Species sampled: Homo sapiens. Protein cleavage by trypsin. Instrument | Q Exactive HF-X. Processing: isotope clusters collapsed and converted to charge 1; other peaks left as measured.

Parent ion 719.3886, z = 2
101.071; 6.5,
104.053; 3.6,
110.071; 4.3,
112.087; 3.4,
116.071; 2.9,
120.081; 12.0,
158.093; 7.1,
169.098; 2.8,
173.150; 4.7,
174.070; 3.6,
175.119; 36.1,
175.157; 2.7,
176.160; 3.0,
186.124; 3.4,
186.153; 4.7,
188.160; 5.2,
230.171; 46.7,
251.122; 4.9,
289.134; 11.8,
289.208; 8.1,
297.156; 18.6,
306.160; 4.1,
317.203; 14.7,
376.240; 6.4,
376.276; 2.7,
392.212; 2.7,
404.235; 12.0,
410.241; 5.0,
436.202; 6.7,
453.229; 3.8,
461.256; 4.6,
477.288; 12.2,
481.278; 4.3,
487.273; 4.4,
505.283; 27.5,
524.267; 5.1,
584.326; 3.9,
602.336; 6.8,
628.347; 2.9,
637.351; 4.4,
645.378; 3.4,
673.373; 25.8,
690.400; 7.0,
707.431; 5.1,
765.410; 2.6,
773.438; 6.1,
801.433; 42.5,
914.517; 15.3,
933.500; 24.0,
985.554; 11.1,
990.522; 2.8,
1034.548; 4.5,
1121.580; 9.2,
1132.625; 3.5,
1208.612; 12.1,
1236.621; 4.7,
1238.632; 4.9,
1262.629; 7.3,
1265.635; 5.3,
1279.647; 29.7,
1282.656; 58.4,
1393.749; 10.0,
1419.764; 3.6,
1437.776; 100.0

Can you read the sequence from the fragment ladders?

The neutral mass of the precursor (m/z 719.3886, 2+) is 1436.763 Da.

The y-ion series, read from the C-terminus, with a start of 19.018 (water plus a proton):
y1 175.119: +156.101 = R
y2 306.160: +131.041 = M
y3 453.229: +147.069 = F
y4 524.267: +71.038 = A
y5 637.351: +113.084 = L/I
y6 765.410: +128.059 = Q
y8 933.500: +168.090 = maybe A + P; order not shown
y9 1034.548: +101.048 = T
y10 1121.580: +87.032 = S
Last y ion to MH+: 316.19 = S with the terminal +229.16

b ions read from the N-terminal end; the starting point is a proton (1.007):
b1 317.203: +316.196 = S with the terminal +229.16
b2 404.235: +87.032 = S
b3 505.283: +101.048 = T
b4 602.336: +97.053 = P
b5 673.373: +71.037 = A
b6 801.433: +128.060 = Q
b7 914.517: +113.084 = L/I
b8 985.554: +71.037 = A
b9 1132.625: +147.071 = F
MH+ minus water minus the last b ion: 287.13 = maybe M + R, or T + W; order not shown

The matched peptide is [+229.1629]-SSTPAQLAFMR, calculated mass 1436.765 Da. The masses do not tell L from I, so that choice is not read from the ladders.

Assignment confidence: confident, 99%
Peaks accounted for: 1437.78 -> precursor; 230.17 -> intact tag; 801.43 -> b6; 175.12 -> y1; 505.28 -> b3; 673.37 -> b5; 933.50 -> y8; 297.16 -> internal PAQ; 914.52 -> b7; 317.20 -> b1; 477.29 -> a3; 404.24 -> b2; 120.08 -> immonium F; 289.13 -> y2-NH3; 985.55 -> b8; 1121.58 -> y10; 289.21 -> a1; 158.09 -> y1-NH3; 602.34 -> b4; 436.20 -> y3-NH3; 101.07 -> immonium Q; 376.24 -> a2; 773.44 -> a6; 524.27 -> y4; 410.24 -> internal PAQL; 1034.55 -> y9; 487.27 -> b3-H2O; 637.35 -> y5; 481.28 -> internal PAQLA; 306.16 -> y2; 584.33 -> b4-H2O; 453.23 -> y3; 104.05 -> immonium M; 1132.63 -> b9; 112.09 -> immonium R-NH3; 645.38 -> a5; 628.35 -> internal PAQLAF; 169.10 -> internal PA; 765.41 -> y6